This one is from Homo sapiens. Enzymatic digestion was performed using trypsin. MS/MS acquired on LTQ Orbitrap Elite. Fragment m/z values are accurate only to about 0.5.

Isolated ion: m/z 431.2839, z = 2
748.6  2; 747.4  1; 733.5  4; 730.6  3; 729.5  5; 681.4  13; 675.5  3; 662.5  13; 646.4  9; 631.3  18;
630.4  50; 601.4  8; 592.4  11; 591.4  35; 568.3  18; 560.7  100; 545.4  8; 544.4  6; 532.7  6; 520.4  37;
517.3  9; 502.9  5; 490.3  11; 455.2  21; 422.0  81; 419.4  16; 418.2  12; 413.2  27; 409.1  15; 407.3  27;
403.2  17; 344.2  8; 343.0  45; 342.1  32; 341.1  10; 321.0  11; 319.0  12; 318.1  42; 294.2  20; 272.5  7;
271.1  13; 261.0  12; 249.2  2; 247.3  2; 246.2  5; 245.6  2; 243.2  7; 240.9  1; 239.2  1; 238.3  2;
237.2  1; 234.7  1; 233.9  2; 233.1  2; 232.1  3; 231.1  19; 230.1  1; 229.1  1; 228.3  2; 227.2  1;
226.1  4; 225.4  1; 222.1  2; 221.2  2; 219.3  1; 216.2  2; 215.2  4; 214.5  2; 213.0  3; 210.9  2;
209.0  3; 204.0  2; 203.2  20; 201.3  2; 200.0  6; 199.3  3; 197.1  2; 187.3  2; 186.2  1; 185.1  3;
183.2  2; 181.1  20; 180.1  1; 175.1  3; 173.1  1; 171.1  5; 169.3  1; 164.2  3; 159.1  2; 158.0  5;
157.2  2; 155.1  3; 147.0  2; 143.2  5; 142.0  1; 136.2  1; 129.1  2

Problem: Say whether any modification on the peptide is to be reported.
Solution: Yes (a heavy SILAC label on R9).

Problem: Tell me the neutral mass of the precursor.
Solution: 860.553 Da, where the mass equals 2 times (m/z − 1.00728).

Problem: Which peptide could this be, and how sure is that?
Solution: AGAAAILIR(+6) 0.99

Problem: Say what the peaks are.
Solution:
y1+: 181.1
y2+: 294.2
y3+: 407.3
y4+: 520.4
y5+: 591.4
y6+: 662.5
y7+: 733.5
b3+: 200.0
b4+: 271.1
b5+: 342.1
b6+: 455.2
b7+: 568.3
b8+: 681.4
p-H2O++: 422.0
y5+ isotope: 592.4

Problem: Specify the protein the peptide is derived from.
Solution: Iron-sulfur cluster assembly factor IBA57, mitochondrial (IBA57, Q5T440), residues 179 to 187.

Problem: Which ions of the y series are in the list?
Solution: y1, y2, y3, y4, y5, y6 and y7.

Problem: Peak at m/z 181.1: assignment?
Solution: At m/z 181.1: y1+, corresponding to the last residue (R), charge 1+.